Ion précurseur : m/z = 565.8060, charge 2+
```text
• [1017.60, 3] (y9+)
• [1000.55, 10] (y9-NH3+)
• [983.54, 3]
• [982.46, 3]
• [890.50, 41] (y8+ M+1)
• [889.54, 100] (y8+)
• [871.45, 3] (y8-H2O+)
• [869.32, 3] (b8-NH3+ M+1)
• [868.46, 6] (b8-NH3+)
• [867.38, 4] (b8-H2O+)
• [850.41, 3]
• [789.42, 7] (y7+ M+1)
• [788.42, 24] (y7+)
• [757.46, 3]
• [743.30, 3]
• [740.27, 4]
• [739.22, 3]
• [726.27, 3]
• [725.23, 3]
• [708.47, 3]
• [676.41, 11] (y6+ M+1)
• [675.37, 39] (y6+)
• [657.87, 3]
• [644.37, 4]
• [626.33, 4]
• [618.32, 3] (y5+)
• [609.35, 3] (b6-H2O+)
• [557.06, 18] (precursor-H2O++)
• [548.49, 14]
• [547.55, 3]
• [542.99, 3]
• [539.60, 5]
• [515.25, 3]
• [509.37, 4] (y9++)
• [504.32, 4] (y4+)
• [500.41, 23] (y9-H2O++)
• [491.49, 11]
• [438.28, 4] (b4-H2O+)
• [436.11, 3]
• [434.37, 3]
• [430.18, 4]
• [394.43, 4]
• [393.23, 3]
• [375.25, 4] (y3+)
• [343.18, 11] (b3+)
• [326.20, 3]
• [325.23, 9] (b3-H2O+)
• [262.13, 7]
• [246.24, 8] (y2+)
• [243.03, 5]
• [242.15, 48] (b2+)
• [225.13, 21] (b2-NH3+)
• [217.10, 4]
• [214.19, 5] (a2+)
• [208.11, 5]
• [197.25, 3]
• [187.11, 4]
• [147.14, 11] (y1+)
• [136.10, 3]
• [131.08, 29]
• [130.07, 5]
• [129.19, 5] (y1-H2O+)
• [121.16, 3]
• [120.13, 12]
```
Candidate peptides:
1) LQTIGNEEVK: 99%
Chemical formula: C48H83N13O18 | Error: -0.4 ppm | Matched intensity: 71% | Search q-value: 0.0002 | Precursor neutral mass: 1129.597 Da

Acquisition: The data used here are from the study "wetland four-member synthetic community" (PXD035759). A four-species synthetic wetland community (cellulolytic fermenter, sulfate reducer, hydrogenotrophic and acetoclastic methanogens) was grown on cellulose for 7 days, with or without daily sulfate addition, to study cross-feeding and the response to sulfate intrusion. Conditions of this sample: organism: Ruminiclostridium cellulolyticum + Desulfovibrio vulgaris + Methanospirillum hungatei + Methanosaeta concilii; strain: H10 + Hildenborough + JF-1 + GP6; material: cells (quad-culture cell pellet); medium: modified VM medium with 10 g/L cellulose. The proteins underwent trypsin digestion. Acquisition details: instrument LTQ Orbitrap Elite, fragmentation HCD. Expect fragment mass errors of up to 0.5 m/z.